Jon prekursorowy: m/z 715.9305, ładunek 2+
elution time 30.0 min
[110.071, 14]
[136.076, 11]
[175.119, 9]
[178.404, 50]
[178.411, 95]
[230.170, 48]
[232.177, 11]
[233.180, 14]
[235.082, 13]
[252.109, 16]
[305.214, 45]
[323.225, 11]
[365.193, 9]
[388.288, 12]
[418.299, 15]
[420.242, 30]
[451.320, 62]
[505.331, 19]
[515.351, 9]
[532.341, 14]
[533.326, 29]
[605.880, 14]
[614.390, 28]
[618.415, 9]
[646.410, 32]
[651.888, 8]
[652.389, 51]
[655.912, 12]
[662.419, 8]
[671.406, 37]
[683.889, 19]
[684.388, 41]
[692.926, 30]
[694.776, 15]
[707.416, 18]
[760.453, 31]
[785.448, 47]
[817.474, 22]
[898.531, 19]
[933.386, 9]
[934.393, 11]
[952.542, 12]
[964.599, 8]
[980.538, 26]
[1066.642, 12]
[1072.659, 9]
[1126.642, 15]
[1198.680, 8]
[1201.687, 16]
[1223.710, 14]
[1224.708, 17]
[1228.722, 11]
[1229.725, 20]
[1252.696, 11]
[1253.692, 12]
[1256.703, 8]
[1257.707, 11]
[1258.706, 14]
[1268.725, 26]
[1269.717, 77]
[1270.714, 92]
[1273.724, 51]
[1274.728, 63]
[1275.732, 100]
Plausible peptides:
- [+304.2071]-DLLNGYK[+304.2071] - 0.99
Precursor mass error: +2.7 ppm
Share of listed intensity explained: 29%
Backbone bonds with an ion: 6 of 6
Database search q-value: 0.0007
From protein: BBSome complex member BBS2 (BBS2, Q9BXC9)
Residues: 653-659
Precursor neutral mass: 1429.846 Da
Order not fixed by the main ion series: none
Explained peaks:
[110.071, 14] = unknown
[136.076, 11] = imm Y
[175.119, 9] = unknown
[178.404, 50] = unknown
[178.411, 95] = unknown
[230.170, 48] = unknown
[232.177, 11] = unknown
[233.180, 14] = unknown
[235.082, 13] = unknown
[252.109, 16] = unknown
[305.214, 45] = intact tag
[323.225, 11] = unknown
[365.193, 9] = unknown
[388.288, 12] = unknown
[418.299, 15] = unknown
[420.242, 30] = b1
[451.320, 62] = y1
[505.331, 19] = a2
[515.351, 9] = unknown
[532.341, 14] = unknown
[533.326, 29] = b2
[605.880, 14] = unknown
[614.390, 28] = y2
[618.415, 9] = a3
[646.410, 32] = b3
[651.888, 8] = unknown
[652.389, 51] = unknown
[655.912, 12] = unknown
[662.419, 8] = unknown
[671.406, 37] = y3
[683.889, 19] = unknown
[684.388, 41] = unknown
[692.926, 30] = unknown
[694.776, 15] = unknown
[707.416, 18] = precursor-NH3^2
[760.453, 31] = b4
[785.448, 47] = y4
[817.474, 22] = b5
[898.531, 19] = y5
[933.386, 9] = unknown
[934.393, 11] = unknown
[952.542, 12] = a6
[964.599, 8] = unknown
[980.538, 26] = b6
[1066.642, 12] = unknown
[1072.659, 9] = unknown
[1126.642, 15] = unknown
[1198.680, 8] = unknown
[1201.687, 16] = unknown
[1223.710, 14] = unknown
[1224.708, 17] = unknown
[1228.722, 11] = unknown
[1229.725, 20] = unknown
[1252.696, 11] = unknown
[1253.692, 12] = unknown
[1256.703, 8] = unknown
[1257.707, 11] = unknown
[1258.706, 14] = unknown
[1268.725, 26] = unknown
[1269.717, 77] = unknown
[1270.714, 92] = unknown
[1273.724, 51] = unknown
[1274.728, 63] = unknown
[1275.732, 100] = unknown

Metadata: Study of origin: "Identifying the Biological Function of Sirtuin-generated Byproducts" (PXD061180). The sample comes from Homo sapiens. Recorded for this sample: strain: HCT116; material: cell lysate; extract: soluble fraction after 48-58 °C heat gradient; multiplexed treatments: water control, O-acetyl-ADP-ribose, ADP-ribose, nicotinamide, NAD, AMP (1 mM each). Enzyme used for proteolysis: trypsin. Instrument = Orbitrap Fusion Lumos; fragmentation = HCD.